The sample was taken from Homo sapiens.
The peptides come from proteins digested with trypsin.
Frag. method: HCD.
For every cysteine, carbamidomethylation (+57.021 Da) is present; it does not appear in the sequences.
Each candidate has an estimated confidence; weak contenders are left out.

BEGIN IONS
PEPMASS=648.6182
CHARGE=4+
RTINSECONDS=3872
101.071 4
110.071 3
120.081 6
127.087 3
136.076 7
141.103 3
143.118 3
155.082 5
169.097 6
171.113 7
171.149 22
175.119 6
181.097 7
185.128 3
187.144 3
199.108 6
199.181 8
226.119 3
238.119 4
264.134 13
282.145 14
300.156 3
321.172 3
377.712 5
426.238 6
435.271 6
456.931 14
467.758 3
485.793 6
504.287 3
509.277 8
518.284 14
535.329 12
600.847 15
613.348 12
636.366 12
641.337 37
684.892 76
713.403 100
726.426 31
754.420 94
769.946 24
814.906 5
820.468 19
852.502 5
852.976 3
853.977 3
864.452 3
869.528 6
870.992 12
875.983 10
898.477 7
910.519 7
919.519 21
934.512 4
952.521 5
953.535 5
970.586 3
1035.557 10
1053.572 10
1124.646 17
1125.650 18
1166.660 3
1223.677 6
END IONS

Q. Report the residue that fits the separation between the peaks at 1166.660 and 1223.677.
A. Taking the difference yields 57.017, in agreement with glycine (G), residue mass 57.021.

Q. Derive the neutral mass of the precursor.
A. 2590.444 Da, from (m/z − 1.00728) × 4.

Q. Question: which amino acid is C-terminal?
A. Residue: arginine (R).

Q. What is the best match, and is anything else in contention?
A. {"RPASTAGLPTTLGPAMVTPGVATIRR": 0.99}

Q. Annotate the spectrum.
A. int GP-CO 127.087 | int PA-CO 141.103 | int GL-CO 143.118 | int GP 155.082 | int PA 169.097 | int GL 171.113 | y1 175.119 | int PT-H2O 181.097 | int PT 199.108 | int GPA 226.119 | int PTT-H2O 282.145 | int PTT 300.156 | b7^2 321.172 | b8^2 377.712 | b9^2 426.238 | y8^2 435.271 | y13^3 456.931 | b10-H2O^2 467.758 | y9^2 485.793 | b11-H2O^2 518.284 | y10^2 535.329 | y11^2 600.847 | y18^3 613.348 | y12^2 636.366 | b7 641.337 | y13^2 684.892 | y14^2 713.403 | a8 726.426 | b8 754.420 | y15^2 769.946 | y16^2 820.468 | y8-NH3 852.502 | y8 869.528 | y17^2 870.992 | y18-H2O^2 910.519 | y18^2 919.519 | b10-H2O 934.512 | b10 952.521 | y9 970.586 | b11-H2O 1035.557 | b11 1053.572 | b12 1166.660 | b13 1223.677

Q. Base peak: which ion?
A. At m/z 713.403: y14^2, corresponding to the last 14 residues (GPAMVTPGVATIRR), charge 2+.

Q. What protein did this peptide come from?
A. Protein MTSS 1 (MTSS1, O43312), residues 566 to 591.

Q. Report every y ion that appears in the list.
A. y1, y8, y9, y10, y11, y12, y13, y14, y15, y16, y17 and y18.

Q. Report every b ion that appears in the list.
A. b7, b8, b9, b10, b11, b12 and b13.